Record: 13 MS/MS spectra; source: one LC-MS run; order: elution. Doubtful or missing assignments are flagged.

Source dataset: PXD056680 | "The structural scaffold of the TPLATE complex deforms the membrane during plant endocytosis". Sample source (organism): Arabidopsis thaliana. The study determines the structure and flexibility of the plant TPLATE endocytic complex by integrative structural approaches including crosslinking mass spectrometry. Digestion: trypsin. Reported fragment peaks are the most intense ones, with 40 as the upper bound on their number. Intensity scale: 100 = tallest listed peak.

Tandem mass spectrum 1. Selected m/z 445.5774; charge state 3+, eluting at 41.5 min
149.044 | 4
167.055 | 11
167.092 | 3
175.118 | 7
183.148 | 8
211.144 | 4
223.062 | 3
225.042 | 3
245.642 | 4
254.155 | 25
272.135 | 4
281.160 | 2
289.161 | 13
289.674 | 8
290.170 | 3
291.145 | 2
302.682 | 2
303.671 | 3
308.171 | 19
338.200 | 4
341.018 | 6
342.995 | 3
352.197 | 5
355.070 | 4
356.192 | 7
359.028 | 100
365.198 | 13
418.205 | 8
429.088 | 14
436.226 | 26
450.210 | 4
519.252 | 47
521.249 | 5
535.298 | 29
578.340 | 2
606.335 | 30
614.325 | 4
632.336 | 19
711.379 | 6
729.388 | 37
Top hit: LH[+57.0215]QVAPLTENR 35%; else [+57.0215]-LHQVAPLTENR 35%; else something else 30%
Ions assigned for the first candidate: 175.118 = y1 | 183.148 = int(PL-28) | 211.144 = int(PL) | 272.135 = y2-17 | 289.161 = y2 | 303.671 = b5^2+ | 308.171 = b2 | 352.197 = b6^2+ | 356.192 = y6-18^2+ | 365.198 = y6^2+ | 418.205 = y3 | 436.226 = b3 | 519.252 = y4 | 535.298 = b4 | 578.340 = a5 | 606.335 = b5 | 614.325 = y5-18 | 632.336 = y5 | 711.379 = y6-18 | 729.388 = y6

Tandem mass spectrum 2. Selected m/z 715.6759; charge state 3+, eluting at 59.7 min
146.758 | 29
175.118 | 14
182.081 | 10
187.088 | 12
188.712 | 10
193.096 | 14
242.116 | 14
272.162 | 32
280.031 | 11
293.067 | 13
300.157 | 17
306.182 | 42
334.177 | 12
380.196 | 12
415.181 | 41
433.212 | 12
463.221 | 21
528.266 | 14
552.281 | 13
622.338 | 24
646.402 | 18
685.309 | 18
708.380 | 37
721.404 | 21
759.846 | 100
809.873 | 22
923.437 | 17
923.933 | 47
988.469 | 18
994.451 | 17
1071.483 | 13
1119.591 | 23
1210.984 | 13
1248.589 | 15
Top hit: [+57.0215]-LEDIVPSSHNC[+57.0215]DVPHVNR 25%; else LE[+57.0215]DIVPSSHNC[+57.0215]DVPHVNR 10%; else something else 65%
Ions assigned for the first candidate: 175.118 = y1 | 272.162 = a2 | 300.157 = b2 | 415.181 = b3 | 528.266 = b4 | 622.338 = y5 | 721.404 = y6 | 759.846 = y13^2+ | 923.437 = y16^2+

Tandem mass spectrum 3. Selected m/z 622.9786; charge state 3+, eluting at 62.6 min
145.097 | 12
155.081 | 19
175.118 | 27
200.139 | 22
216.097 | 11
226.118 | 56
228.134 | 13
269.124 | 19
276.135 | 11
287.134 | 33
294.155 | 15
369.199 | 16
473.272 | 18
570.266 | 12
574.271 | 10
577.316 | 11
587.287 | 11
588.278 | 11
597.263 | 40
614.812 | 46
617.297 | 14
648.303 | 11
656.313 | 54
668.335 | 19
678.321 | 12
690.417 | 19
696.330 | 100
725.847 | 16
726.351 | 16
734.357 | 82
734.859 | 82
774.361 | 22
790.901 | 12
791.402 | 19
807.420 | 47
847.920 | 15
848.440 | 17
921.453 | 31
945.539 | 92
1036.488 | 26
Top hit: ATNIGVFQDNPNNLH[+57.0215]R 90%
Ions assigned: 145.097 = a2 | 155.081 = b2-18 | 175.118 = y1 | 269.124 = b3-18 | 287.134 = b3 | 369.199 = y2 | 617.297 = precursor-17^3+ | 656.313 = y10^2+ | 725.847 = y12-17^2+ | 726.351 = y12-17^2+ 13C | 734.357 = y12^2+ | 734.859 = y12^2+ 13C | 790.901 = y13^2+ | 791.402 = y13^2+ 13C | 807.420 = y6 | 847.920 = y14^2+ | 1036.488 = y8

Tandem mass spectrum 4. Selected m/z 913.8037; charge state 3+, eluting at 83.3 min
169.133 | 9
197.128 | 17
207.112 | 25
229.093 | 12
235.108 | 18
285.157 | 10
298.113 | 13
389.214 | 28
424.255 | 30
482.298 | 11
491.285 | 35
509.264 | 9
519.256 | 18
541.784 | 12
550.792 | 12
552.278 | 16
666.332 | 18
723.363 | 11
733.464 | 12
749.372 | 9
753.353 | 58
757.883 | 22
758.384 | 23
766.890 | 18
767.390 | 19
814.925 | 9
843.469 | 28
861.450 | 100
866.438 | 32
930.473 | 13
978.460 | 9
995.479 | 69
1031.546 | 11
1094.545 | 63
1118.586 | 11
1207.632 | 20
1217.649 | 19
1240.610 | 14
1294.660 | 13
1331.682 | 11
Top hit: SFGGK[+42.0106]KPVSTSVNNSLVELSNYNQK 85%; else SFGGKK[+42.0106]PVSTSVNNSLVELSNYNQK 5%
Ions assigned for the first candidate: 169.133 = int(PV-28) | 197.128 = int(PV) | 207.112 = a2 | 229.093 = int(NN) | 235.108 = b2 | 285.157 = int(GGK[+42.0106]) | 389.214 = y3 | 519.256 = b5 | 550.792 = b11-18^2+ | 552.278 = y4 | 723.363 = b14^2+ | 753.353 = y6 | 757.883 = b15-18^2+ | 758.384 = b15-17^2+ | 766.890 = b15^2+ | 767.390 = b15^2+ 13C | 814.925 = b16-17^2+ | 843.469 = b8 | 866.438 = y7 | 978.460 = y8-17 | 995.479 = y8 | 1031.546 = b10 | 1094.545 = y9 | 1118.586 = b11 | 1207.632 = y10 | 1217.649 = b12 | 1294.660 = y11 | 1331.682 = b13

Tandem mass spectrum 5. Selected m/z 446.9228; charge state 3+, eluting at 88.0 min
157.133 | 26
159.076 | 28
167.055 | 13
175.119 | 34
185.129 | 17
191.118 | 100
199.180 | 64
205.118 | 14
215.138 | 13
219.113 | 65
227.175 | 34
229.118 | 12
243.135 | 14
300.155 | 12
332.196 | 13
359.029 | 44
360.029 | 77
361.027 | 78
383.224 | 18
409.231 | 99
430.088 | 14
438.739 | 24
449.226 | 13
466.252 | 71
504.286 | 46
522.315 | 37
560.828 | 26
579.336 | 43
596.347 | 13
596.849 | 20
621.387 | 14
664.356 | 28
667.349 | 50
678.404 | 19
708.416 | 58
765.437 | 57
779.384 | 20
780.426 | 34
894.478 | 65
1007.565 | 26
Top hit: FAILESVLPH[+57.0215]R 75%; else something else 25%
Ions assigned: 157.133 = int(AI-28) | 175.119 = y1 | 185.129 = int(AI) | 191.118 = a2 | 199.180 = int(IL-28) | 215.138 = int(LE-28) | 219.113 = b2 | 227.175 = int(IL) | 243.135 = int(LE) | 332.196 = b3 | 383.224 = y6^2+ | 438.739 = y7-18^2+ | 449.226 = y3-17 | 466.252 = y3 | 504.286 = y8^2+ | 560.828 = y9^2+ | 579.336 = y4 | 596.347 = y10^2+ | 678.404 = y5 | 765.437 = y6 | 894.478 = y7 | 1007.565 = y8

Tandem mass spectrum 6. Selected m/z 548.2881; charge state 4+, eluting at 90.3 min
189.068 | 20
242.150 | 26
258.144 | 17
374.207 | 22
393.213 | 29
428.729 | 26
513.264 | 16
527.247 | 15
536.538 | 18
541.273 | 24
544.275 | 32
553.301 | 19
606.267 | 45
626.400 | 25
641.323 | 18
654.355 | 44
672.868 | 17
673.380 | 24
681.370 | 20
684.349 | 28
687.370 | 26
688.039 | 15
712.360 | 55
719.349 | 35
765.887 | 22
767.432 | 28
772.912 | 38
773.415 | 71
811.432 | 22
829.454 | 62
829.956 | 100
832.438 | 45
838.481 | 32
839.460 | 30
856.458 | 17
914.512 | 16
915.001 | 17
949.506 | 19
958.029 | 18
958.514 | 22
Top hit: MGSSGILAEHQLQALLQEHK 99%
Ions assigned: 189.068 = b2 | 258.144 = int(SGI) | 541.273 = y4 | 553.301 = y14^3+ | 654.355 = y5 | 672.868 = y11^2+ | 712.360 = b14^2+ | 767.432 = y6 | 772.912 = y13^2+ | 773.415 = y13^2+ 13C | 829.454 = y14^2+ | 829.956 = y14^2+ 13C | 838.481 = y7 | 914.512 = y16^2+ | 949.506 = y8-17 | 958.029 = y17^2+

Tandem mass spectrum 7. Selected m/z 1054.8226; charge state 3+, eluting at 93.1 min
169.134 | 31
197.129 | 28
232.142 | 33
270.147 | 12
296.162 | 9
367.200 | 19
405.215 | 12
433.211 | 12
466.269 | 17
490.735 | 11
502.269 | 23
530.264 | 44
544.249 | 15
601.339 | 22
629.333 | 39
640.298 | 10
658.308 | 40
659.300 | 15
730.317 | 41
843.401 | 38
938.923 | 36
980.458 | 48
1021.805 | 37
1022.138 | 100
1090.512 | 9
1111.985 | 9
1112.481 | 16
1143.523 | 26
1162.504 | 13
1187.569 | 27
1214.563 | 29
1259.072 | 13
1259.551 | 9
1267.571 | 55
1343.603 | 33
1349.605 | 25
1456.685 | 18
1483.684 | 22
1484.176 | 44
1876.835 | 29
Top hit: VPPTAYPLTGSSDPC[+57.0215]YIEAYHLADTND[-18.0106]GR 65%; else VPPTAYPLTGSSDPC[+57.0215]YIEAYHLADT[-18.0106]NDGR 20%; else something else 15%
Ions assigned for the first candidate: 169.134 = a2 | 197.129 = b2 | 232.142 = y2 | 270.147 = int(PTA) | 296.162 = int(PPT) | 367.200 = int(PPTA) | 433.211 = int(PTAY) | 466.269 = b5 | 490.735 = y9^2+ | 530.264 = int(PPTAY) | 544.249 = y5 | 601.339 = a6 | 629.333 = b6 | 730.317 = y7 | 843.401 = y8 | 938.923 = y16^2+ | 980.458 = y9 | 1021.805 = y28^3+ | 1022.138 = y28^3+ 13C | 1111.985 = y20^2+ | 1112.481 = y20^2+ 13C | 1143.523 = y10 | 1162.504 = y21^2+ | 1214.563 = y11 | 1259.072 = y23-17^2+ | 1267.571 = y23^2+ | 1343.603 = y12 | 1456.685 = y13 | 1483.684 = y27^2+ | 1484.176 = y27^2+ 13C | 1876.835 = y16

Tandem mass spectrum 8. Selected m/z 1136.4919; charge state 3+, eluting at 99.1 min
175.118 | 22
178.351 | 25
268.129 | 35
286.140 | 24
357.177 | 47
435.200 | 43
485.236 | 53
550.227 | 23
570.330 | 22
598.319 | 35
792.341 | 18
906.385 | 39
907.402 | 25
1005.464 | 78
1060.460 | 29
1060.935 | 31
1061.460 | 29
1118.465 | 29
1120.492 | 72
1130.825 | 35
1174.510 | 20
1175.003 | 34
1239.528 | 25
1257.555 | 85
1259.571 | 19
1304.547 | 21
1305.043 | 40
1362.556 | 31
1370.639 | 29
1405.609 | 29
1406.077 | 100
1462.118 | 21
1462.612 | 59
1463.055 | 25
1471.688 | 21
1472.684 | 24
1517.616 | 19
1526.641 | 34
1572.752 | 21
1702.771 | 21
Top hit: PSTAQLSDMEIDEC[+57.0215]EETTLHDVNIEDEMR 99%
Ions assigned: 175.118 = y1 | 268.129 = b3-18 | 286.140 = b3 | 357.177 = b4 | 435.200 = y3 | 485.236 = b5 | 550.227 = y4 | 598.319 = b6 | 906.385 = y7 | 907.402 = y15-17^2+ | 1005.464 = y8 | 1060.460 = b10 | 1061.460 = b10 13C | 1120.492 = y9 | 1130.825 = precursor-17^3+ | 1174.510 = y19^2+ | 1175.003 = y19^2+ 13C | 1239.528 = y10-18 | 1257.555 = y10 | 1304.547 = y21^2+ | 1305.043 = y21^2+ 13C | 1370.639 = y11 | 1462.118 = y24^2+ | 1462.612 = y24^2+ 13C | 1471.688 = y12 | 1472.684 = y12 13C | 1517.616 = y25-17^2+ | 1572.752 = y13

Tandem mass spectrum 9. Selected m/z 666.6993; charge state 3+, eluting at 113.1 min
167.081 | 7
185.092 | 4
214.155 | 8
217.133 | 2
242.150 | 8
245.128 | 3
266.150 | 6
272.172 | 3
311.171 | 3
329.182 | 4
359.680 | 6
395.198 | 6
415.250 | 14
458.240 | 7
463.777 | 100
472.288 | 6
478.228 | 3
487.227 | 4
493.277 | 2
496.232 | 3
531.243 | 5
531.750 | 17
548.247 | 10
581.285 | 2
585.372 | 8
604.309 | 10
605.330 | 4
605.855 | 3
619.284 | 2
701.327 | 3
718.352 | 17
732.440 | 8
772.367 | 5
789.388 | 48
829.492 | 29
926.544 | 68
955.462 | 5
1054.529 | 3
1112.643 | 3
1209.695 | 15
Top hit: [+57.0215]-LASFQNAPSVPPFLSLPR 65%; else something else 35%
Ions assigned: 167.081 = int(PS-18) | 185.092 = int(PS) | 214.155 = a2 | 217.133 = int(PF-28) | 242.150 = b2 | 245.128 = int(PF) | 272.172 = y2 | 311.171 = b3-18 | 329.182 = b3 | 415.250 = y7^2+ | 458.240 = b4-18 | 463.777 = y8^2+ | 472.288 = y4 | 585.372 = y5 | 604.309 = b5 | 701.327 = b6-17 | 718.352 = b6 | 732.440 = y6 | 772.367 = b7-17 | 789.388 = b7 | 829.492 = y7 | 926.544 = y8 | 955.462 = b9-18 | 1054.529 = b10-18 | 1112.643 = y10 | 1209.695 = y11

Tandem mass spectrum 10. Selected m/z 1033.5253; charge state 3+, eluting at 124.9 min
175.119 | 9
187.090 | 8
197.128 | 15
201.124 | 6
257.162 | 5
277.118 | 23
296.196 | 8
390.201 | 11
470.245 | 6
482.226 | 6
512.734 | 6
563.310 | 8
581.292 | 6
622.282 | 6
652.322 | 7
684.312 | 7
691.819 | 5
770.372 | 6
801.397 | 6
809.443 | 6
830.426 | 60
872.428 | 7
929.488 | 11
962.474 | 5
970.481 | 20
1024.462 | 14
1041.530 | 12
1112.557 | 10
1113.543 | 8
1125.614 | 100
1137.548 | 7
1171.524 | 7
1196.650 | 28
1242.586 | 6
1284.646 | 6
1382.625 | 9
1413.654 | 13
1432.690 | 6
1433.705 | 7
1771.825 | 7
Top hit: FELPPE[+57.0215]TVAAGDEFAASLAPVVPESEQLK 40%; else something else 60%
Ions assigned: 197.128 = int(PV) | 201.124 = int(TV) | 277.118 = b2 | 296.196 = int(PVV) | 390.201 = b3 | 482.226 = int(PPE[+57.0215]T) | 563.310 = y10^2+ | 581.292 = int(PPE[+57.0215]TV) | 770.372 = b6 | 830.426 = y7 | 929.488 = y8 | 970.481 = b8 | 1041.530 = b9 | 1112.557 = b10 | 1125.614 = y10 | 1196.650 = y11 | 1413.654 = b13 | 1771.825 = b17-18

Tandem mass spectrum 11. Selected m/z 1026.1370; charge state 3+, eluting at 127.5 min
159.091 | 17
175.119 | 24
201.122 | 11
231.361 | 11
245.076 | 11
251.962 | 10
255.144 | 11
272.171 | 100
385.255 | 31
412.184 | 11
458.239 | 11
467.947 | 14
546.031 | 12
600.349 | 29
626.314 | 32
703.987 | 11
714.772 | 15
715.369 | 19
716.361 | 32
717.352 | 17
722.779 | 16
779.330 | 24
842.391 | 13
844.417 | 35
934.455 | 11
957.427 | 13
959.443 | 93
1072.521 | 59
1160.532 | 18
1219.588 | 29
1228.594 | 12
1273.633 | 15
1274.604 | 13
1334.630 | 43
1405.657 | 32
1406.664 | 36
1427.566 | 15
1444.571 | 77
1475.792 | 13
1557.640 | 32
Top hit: IN[+0.9840]GGSPVSEDENEDLLADFIDEDSQLPR picked at isotope +1 90%
Ions assigned: 175.119 = y1 | 201.122 = a2 | 245.076 = int(ED) | 255.144 = y2-17 | 272.171 = y2 | 385.255 = y3 | 412.184 = b5-18 | 600.349 = y5 | 626.314 = b7 | 715.369 = y6 | 842.391 = b9 | 844.417 = y7 | 957.427 = b10 | 959.443 = y8 | 1072.521 = y9 | 1219.588 = y10 | 1334.630 = y11 | 1405.657 = y12 | 1406.664 = y12 13C | 1427.566 = b14-17 | 1444.571 = b14 | 1557.640 = b15

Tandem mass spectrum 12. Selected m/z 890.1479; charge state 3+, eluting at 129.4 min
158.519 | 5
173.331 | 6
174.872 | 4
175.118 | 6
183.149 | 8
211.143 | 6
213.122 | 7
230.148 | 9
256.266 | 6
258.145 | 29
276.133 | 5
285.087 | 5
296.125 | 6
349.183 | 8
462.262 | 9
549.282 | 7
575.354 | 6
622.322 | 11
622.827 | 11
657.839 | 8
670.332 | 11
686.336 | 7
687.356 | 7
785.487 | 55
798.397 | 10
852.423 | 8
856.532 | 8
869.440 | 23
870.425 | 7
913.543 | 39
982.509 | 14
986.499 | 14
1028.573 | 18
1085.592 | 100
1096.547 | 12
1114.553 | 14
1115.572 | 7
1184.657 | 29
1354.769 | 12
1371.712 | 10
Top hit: [+57.0215]-LSPDTVQAINFAGLVGDGAPLIISSR 60%; else something else 40%
Ions assigned: 175.118 = y1 | 183.149 = int(PL-28) | 211.143 = int(PL) | 230.148 = a2 | 258.145 = b2 | 276.133 = int(FAG) | 349.183 = y3 | 462.262 = y4 | 575.354 = y5 | 670.332 = b6 | 785.487 = y7 | 798.397 = b7 | 852.423 = b8-17 | 856.532 = y8 | 869.440 = b8 | 913.543 = y9 | 982.509 = b9 | 1028.573 = y10 | 1085.592 = y11 | 1096.547 = b10 | 1184.657 = y12 | 1354.769 = y14 | 1371.712 = b13

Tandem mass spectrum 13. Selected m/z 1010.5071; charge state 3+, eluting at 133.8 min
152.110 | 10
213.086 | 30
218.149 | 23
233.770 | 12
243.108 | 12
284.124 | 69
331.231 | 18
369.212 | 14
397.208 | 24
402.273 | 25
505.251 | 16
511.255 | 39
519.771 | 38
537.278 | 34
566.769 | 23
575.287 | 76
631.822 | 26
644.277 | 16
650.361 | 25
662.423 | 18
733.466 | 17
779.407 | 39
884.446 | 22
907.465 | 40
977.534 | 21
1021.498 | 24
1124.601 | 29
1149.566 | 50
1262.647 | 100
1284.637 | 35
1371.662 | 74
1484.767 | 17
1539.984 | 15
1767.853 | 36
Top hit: TGLAH[+57.0215]LEQNQLPDALSC[+57.0215]FDEAFLALAK 45%; else [+57.0215]-TGLAHLEQNQLPDALSC[+57.0215]FDEAFLALAK 20%; else something else 35%
Ions assigned for the first candidate: 213.086 = int(PD) | 218.149 = y2 | 243.108 = int(QN) | 284.124 = int(PDA) | 331.231 = y3 | 397.208 = int(LPDA) | 402.273 = y4 | 511.255 = b9^2+ | 537.278 = b5 | 566.769 = b10-17^2+ | 575.287 = b10^2+ | 631.822 = b11^2+ | 650.361 = b6 | 662.423 = y6 | 733.466 = y7 | 779.407 = b7 | 884.446 = y16^2+ | 907.465 = b8 | 977.534 = y9 | 1021.498 = b9 | 1124.601 = y10 | 1149.566 = b10 | 1262.647 = b11 | 1284.637 = y11 | 1371.662 = y12 | 1484.767 = y13 | 1767.853 = y16